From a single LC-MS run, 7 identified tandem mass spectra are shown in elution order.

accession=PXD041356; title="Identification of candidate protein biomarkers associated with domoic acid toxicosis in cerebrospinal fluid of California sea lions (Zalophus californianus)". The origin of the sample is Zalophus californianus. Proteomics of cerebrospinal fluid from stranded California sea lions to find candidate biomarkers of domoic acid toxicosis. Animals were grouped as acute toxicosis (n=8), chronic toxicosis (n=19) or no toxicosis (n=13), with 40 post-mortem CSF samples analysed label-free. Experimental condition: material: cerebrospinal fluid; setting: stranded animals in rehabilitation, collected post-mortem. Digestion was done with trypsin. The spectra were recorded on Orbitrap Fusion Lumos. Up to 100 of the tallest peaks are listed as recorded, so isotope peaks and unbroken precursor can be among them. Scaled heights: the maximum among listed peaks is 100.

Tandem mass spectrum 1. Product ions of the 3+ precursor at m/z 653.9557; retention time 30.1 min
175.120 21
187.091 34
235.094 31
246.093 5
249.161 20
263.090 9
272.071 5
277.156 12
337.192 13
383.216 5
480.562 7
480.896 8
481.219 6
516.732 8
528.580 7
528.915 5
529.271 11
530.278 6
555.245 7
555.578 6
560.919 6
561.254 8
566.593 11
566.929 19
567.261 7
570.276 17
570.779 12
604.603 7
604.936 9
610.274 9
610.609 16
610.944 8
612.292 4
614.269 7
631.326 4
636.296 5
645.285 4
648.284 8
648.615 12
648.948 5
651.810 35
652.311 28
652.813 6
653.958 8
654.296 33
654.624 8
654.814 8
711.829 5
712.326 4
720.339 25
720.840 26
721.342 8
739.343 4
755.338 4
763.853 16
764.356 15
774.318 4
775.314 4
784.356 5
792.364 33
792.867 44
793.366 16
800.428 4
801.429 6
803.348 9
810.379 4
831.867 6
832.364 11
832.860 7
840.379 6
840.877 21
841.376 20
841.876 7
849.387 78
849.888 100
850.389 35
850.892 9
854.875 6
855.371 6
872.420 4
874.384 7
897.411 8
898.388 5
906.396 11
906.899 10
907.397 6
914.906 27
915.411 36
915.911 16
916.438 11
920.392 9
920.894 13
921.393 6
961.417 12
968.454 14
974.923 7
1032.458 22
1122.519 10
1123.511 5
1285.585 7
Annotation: 175.12: y1 +R, 337.19: y5 2+, 570.28: y9 2+, 651.81: y10 2+ +Y, 720.34: y11 2+ +H, 763.85: y12 2+ +S, 792.36: y13 2+ +G, 528.58: y13 3+, 849.39: y14 2+ +N, 566.59: y14 3+, 914.91: y15 2+ +M, 610.27: y15 3+, 263.09: b2 +MM, 872.42: y7-NH3, 1122.52: y9-NH3, 1285.59: y10-NH3, 711.83: y11-NH3 2+, 755.34: y12-NH3 2+, 840.38: y14-H2O 2+, 840.88: y14-NH3 2+, 906.40: y15-NH3 2+, 235.09: a2, 648.28: prec-NH3 3+, 653.96: prec 3+, 528.92: y13 3+ 13C, 566.93: y14 3+ 13C, 567.26: y14 3+ 13C2, 570.78: y9 2+ 13C, 610.61: y15 3+ 13C, 610.94: y15 3+ 13C2, 648.62: prec-NH3 3+ 13C, 648.95: prec-NH3 3+ 13C2, 652.31: y10 2+ 13C, 652.81: y10 2+ 13C2, 712.33: y11-NH3 2+ 13C, 720.84: y11 2+ 13C, 721.34: y11 2+ 13C2, 764.36: y12 2+ 13C, 792.87: y13 2+ 13C, 793.37: y13 2+ 13C2, 841.38: y14-NH3 2+ 13C, 841.88: y14-NH3 2+ 13C2, 849.89: y14 2+ 13C, 850.39: y14 2+ 13C2, 850.89: y14 2+ 13C3, 906.90: y15-NH3 2+ 13C, 907.40: y15-NH3 2+ 13C2, 915.41: y15 2+ 13C, 915.91: y15 2+ 13C2
Top hit: MMNGSHYSYSENRVER
Certainty: 0.99
Not ruled out: nothing close
Mods: none
Elemental formula: C80H122N26O28S2
Bonds covered: 9 of 15
Looks chimeric with: YLASASAM[Oxidation]DHAR, charge 2, m/z 654.81; its peaks: 277.16: b2, 383.22: y3, 803.35: y7, 874.38: y8, 961.42: y9, 1032.46: y10

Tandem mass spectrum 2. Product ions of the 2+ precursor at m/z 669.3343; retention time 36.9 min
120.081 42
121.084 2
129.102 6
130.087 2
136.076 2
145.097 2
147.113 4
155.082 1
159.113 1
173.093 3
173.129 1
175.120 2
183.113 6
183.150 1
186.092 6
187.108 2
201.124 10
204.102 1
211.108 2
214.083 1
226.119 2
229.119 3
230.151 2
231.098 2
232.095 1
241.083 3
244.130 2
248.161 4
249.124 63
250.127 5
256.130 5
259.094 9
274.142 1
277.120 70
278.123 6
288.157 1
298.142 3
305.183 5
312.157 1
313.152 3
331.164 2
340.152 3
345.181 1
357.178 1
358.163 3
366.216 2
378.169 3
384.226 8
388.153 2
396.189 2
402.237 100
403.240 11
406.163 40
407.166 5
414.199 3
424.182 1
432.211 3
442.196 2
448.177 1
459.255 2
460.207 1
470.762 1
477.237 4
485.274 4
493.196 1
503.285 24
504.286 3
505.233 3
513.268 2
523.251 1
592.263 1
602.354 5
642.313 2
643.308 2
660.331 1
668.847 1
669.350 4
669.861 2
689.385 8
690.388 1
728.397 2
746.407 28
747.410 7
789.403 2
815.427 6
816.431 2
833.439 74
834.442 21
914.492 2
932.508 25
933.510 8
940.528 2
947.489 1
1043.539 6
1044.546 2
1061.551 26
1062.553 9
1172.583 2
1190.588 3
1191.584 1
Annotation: 147.11: y1 +K, 248.16: y2 +T, 305.18: y3 +G, 402.24: y4 +P, 503.29: y5 +T, 602.35: y6 +V, 689.39: y7 +S, 746.41: y8 +G, 833.44: y9 +S, 932.51: y10 +V, 1061.55: y11 +E, 1190.59: y12 +E, 277.12: b2 +FE, 406.16: b3 +E, 505.23: b4 +V, 592.26: b5 +S, 129.10: y1-H2O, 130.09: y1-NH3, 230.15: y2-H2O, 288.16: y3-NH3, 384.23: y4-H2O, 485.27: y5-H2O, 728.40: y8-H2O, 815.43: y9-H2O, 914.49: y10-H2O, 1043.54: y11-H2O, 1172.58: y12-H2O, 388.15: b3-H2O, 249.12: a2, 378.17: a3, 477.24: a4, 660.33: prec-H2O 2+, 155.08: internal PG, 159.11: internal VS-CO, 173.13: internal VT-CO, 183.11: internal VT-H2O, 187.11: internal VS, 201.12: internal VT, 211.11: internal EV-H2O, 214.08: internal SGS-H2O, 226.12: internal VSG-H2O, 229.12: internal EV, 231.10: internal EE-CO, 232.10: internal SGS, 241.08: internal EE-H2O, 244.13: internal VSG, 256.13: internal TPG, 259.09: internal EE, 331.16: internal VSGS, 340.15: internal EEV-H2O, 345.18: internal GSVT, 357.18: internal TPGT, 358.16: internal EEV, 120.08: F immonium, 121.08: F immonium 13C, 250.13: a2 13C, 278.12: b2 13C, 403.24: y4 13C, 407.17: b3 13C, 504.29: y5 13C, 690.39: y7 13C, 747.41: y8 13C, 816.43: y9-H2O 13C, 834.44: y9 13C, 933.51: y10 13C, 1044.55: y11-H2O 13C, 1062.55: y11 13C, 1191.58: y12 13C
Top hit: FEEVSGSVTPGTK
Certainty: 0.99
Not ruled out: nothing close
Mods: none
Elemental formula: C58H92N14O22
Bonds covered: 12 of 12
Protein's organism: Zalophus californianus

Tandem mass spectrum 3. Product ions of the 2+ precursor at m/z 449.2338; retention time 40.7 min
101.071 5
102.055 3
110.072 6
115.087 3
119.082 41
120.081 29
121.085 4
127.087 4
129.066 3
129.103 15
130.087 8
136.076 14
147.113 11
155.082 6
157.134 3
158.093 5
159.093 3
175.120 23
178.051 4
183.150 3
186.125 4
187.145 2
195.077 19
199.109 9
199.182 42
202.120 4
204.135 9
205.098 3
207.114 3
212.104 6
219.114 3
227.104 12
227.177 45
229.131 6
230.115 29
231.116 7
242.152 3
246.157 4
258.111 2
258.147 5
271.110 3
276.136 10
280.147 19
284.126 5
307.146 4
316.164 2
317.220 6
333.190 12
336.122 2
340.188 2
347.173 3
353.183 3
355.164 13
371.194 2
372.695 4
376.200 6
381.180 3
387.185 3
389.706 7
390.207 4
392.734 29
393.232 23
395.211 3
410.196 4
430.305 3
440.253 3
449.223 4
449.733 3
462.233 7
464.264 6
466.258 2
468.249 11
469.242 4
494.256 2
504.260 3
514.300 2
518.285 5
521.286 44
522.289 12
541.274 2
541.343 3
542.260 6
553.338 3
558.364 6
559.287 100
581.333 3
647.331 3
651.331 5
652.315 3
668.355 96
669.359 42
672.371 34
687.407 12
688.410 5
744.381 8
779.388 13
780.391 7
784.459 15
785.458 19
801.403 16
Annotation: 175.12: y1 +R, 246.16: y2 +A, 464.26: y4 +AF, 521.29: y5 +G, 668.36: y6 +F, 230.12: b2 +TQ, 652.32: b6, 158.09: y1-NH3, 229.13: y2-NH3, 376.20: y3-NH3, 504.26: y5-NH3, 651.33: y6-NH3, 779.39: y7-NH3, 212.10: b2-H2O, 202.12: a2, 276.14: internal FGA, 347.17: internal GAFA, 101.07: Q immonium, 120.08: F immonium, 121.09: F immonium 13C, 231.12: b2 13C, 522.29: y5 13C, 669.36: y6 13C, 780.39: y7-NH3 13C
Top hit: TQFGAFAR
Certainty: 0.99
Not ruled out: nothing close
Mods: none
Elemental formula: C41H60N12O11
Bonds covered: 5 of 7
Protein's organism: Zalophus californianus
Looks chimeric with: ILIPEGTR, charge 2, m/z 449.77; its peaks: 227.18: b2, 333.19: y3, 462.23: y4, 559.29: y5, 672.37: y6, 785.46: y7

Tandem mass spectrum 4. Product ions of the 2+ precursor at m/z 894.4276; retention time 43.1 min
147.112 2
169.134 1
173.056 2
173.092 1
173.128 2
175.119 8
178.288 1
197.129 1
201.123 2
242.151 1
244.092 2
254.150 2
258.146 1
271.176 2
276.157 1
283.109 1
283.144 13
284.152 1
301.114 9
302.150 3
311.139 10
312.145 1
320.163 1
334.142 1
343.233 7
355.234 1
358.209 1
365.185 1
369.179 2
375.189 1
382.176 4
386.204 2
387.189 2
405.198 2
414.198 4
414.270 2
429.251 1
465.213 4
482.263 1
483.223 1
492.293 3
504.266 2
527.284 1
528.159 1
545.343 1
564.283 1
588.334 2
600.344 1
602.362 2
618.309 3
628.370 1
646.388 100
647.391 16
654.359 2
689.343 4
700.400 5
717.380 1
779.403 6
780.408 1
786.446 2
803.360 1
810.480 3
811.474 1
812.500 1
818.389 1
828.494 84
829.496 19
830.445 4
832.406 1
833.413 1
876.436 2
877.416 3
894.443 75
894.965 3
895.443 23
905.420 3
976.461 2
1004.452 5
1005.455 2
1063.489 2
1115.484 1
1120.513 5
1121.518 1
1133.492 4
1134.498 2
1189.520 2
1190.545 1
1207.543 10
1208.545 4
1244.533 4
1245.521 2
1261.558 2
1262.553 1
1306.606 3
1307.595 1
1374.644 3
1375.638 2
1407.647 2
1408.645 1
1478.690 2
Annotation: 147.11: y1 +K, 343.23: y3 +PV, 414.27: y4 +A, 588.33: y6 +SS, 717.38: y7 +E, 832.41: y8 +D, 1004.45: y10 +GD, 1133.49: y11 +E, 1261.56: y12 +Q, 1374.64: y13 +L, 173.06: b2 +GD, 301.11: b3 +Q, 414.20: b4 +L, 527.28: b5 +L, 465.21: y9-H2O 2+, 1115.48: y11-H2O, 1244.53: y12-NH3, 386.20: a4, 833.41: y8 13C, 1005.46: y10 13C, 1134.50: y11 13C, 1262.55: y12 13C, 1375.64: y13 13C
Top hit: GDQLLQEGDDESSAPVK
Certainty: 0.90
Not ruled out: nothing close
Mods: none
Elemental formula: C73H118N20O32
Bonds covered: 12 of 16
Protein's organism: Zalophus californianus
Looks chimeric with: YFATVSGSASEANVEEK, charge 2, m/z 894.92; its peaks: 276.16: y2, 311.14: b2, 382.18: b3, 405.20: y3, 483.22: b4, 504.27: y4, 618.31: y5, 689.34: y6, 818.39: y7, 905.42: y8, 976.46: y9, 1063.49: y10, 1120.51: y11, 1207.54: y12, 1306.61: y13, 1478.69: y15

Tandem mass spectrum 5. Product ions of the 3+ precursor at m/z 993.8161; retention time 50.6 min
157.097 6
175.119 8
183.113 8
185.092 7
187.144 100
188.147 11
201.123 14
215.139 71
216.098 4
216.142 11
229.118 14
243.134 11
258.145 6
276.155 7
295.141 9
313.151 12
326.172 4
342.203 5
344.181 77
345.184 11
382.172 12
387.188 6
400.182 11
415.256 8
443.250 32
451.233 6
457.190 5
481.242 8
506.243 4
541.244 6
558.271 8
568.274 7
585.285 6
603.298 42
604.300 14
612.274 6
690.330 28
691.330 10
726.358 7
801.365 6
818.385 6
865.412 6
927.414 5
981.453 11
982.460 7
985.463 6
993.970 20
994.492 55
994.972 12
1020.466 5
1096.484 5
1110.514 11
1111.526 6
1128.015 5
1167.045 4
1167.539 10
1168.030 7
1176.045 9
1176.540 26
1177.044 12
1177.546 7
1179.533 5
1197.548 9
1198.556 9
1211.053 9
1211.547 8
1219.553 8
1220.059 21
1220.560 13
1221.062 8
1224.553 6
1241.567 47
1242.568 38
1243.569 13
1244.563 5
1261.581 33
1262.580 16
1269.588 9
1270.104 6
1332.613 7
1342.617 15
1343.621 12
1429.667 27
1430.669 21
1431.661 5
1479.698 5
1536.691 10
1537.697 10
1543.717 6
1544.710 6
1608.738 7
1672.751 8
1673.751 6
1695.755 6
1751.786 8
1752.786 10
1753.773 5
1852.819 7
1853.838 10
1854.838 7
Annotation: 276.16: y2 +EK, 506.24: y4 +TE, 603.30: y5 +P, 690.33: y6 +S, 818.39: y7 +Q, 981.45: y8 +Y, 1241.57: y10 +PY, 1342.62: y11 +T, 1536.69: y13 +GH, 1751.79: y16 +GSA, 1852.82: y17 +T, 1176.05: y22 2+, 1219.55: y23 2+ +S, 215.14: b2 +TL, 344.18: b3 +E, 443.25: b4 +V, 258.15: y2-H2O, 387.19: y3-H2O, 585.29: y5-H2O, 801.37: y7-NH3, 1167.05: y22-H2O 2+, 1167.54: y22-NH3 2+, 1211.05: y23-NH3 2+, 326.17: b3-H2O, 187.14: a2, 415.26: a4, 157.10: internal SP-CO, 183.11: internal VT-H2O, 185.09: internal SP, 201.12: internal VT, 216.10: internal SQ, 229.12: internal EV, 243.13: internal LE, 295.14: internal PSQ-H2O, 313.15: internal PSQ, 342.20: internal LEV, 400.18: internal SPSQ, 457.19: internal PTEE, 188.15: a2 13C, 216.14: b2 13C, 345.18: b3 13C, 604.30: y5 13C, 691.33: y6 13C, 982.46: y8 13C, 1211.55: y23-NH3 2+ 13C, 1220.06: y23 2+ 13C, 1220.56: y23 2+ 13C2, 1221.06: y23 2+ 13C3, 1242.57: y10 13C, 1243.57: y10 13C2, 1244.56: y10 13C3, 1343.62: y11 13C, 1537.70: y13 13C, 1752.79: y16 13C
Top hit: TLEVVSPSQSVTGSAGHTPYYQSPTEEK
Certainty: 0.99
Not ruled out: nothing close
Mods: none
Elemental formula: C129H199N33O48
Bonds covered: 16 of 27
Protein's organism: Zalophus californianus

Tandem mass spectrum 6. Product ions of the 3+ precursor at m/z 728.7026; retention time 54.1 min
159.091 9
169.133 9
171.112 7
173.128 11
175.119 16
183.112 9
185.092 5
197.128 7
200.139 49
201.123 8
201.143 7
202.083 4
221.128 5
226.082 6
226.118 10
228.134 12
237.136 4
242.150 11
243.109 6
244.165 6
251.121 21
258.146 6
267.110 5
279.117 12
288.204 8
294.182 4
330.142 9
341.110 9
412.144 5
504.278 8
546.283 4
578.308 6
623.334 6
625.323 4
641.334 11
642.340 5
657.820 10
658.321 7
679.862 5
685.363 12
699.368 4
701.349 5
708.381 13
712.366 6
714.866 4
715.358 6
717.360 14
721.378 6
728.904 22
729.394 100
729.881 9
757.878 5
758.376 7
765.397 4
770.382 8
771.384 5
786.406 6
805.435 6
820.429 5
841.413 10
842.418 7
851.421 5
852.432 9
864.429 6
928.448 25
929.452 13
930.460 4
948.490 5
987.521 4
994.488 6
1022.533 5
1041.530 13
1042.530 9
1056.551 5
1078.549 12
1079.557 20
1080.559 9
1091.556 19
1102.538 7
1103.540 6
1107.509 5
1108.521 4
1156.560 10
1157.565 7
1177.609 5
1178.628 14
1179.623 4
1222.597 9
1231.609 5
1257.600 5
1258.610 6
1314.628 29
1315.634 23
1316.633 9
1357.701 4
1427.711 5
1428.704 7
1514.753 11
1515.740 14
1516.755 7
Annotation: 175.12: y1 +R, 288.20: y2 +L, 504.28: y4 +SE, 641.33: y5 +H, 770.38: y6 +E, 841.41: y7 +A, 928.45: y8 +S, 1041.53: y9 +I, 1156.56: y10 +D, 1257.60: y11 +T, 1314.63: y12 +G, 657.82: y12 2+, 1427.71: y13 +I, 1514.75: y14 +S, 757.88: y14 2+, 228.13: b2 +NI, 623.33: y5-H2O, 200.14: a2, 258.15: internal SIG, 330.14: internal SNQ, 201.14: a2 13C, 642.34: y5 13C, 658.32: y12 2+ 13C, 758.38: y14 2+ 13C, 771.38: y6 13C, 842.42: y7 13C, 929.45: y8 13C, 930.46: y8 13C2, 1042.53: y9 13C, 1157.57: y10 13C, 1258.61: y11 13C, 1315.63: y12 13C, 1316.63: y12 13C2, 1428.70: y13 13C
Top hit: NISNQLSIGTDISAEHSELR
Certainty: 0.99
Not ruled out: nothing close
Mods: none
Elemental formula: C90H150N28O35
Bonds covered: 14 of 19
Protein's organism: Zalophus californianus

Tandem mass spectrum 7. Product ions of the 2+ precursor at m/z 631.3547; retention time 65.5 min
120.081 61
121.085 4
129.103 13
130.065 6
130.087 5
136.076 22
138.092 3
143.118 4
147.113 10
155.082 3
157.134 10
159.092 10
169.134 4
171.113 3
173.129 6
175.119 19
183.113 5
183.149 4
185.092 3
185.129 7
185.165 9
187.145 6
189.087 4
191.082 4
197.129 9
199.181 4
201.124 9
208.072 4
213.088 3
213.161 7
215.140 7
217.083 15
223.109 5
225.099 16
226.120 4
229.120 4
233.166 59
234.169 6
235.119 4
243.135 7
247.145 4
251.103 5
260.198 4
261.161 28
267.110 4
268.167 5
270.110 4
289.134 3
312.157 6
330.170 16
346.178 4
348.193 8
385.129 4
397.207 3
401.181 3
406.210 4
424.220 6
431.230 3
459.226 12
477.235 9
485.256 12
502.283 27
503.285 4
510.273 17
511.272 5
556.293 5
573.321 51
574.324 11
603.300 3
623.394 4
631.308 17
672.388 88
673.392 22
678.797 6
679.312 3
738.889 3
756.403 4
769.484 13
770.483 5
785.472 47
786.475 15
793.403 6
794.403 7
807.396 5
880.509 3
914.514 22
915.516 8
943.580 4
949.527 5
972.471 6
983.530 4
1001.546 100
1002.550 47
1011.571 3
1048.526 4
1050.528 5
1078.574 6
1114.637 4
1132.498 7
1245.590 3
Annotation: 175.12: y1 +R, 502.28: y4 +PVM, 573.32: y5 +A, 672.39: y6 +V, 785.47: y7 +I, 914.51: y8 +E, 1001.55: y9 +S, 1114.64: y10 +L, 261.16: b2 +FL, 348.19: b3 +S, 477.24: b4 +E, 289.13: y2-NH3, 485.26: y4-NH3, 556.29: y5-NH3, 983.53: y9-H2O, 459.23: b4-H2O, 233.17: a2, 143.12: internal VA-CO, 169.13: internal PV-CO, 171.11: internal VA, 173.13: internal LS-CO, 183.11: internal LS-H2O, 185.17: internal IV-CO, 189.09: internal SE-CO, 197.13: internal PV, 201.12: internal LS, 213.16: internal IV, 215.14: internal EI-CO, 217.08: internal SE, 243.14: internal EI, 268.17: internal VAP, 120.08: F immonium, 121.09: F immonium 13C, 234.17: a2 13C, 503.29: y4 13C, 574.32: y5 13C, 673.39: y6 13C, 786.48: y7 13C, 915.52: y8 13C, 1002.55: y9 13C
Top hit: FLSEIVAPVMR
Certainty: 0.99
Not ruled out: nothing close
Mods: none
Elemental formula: C58H96N14O15S
Bonds covered: 8 of 10
Protein's organism: Zalophus californianus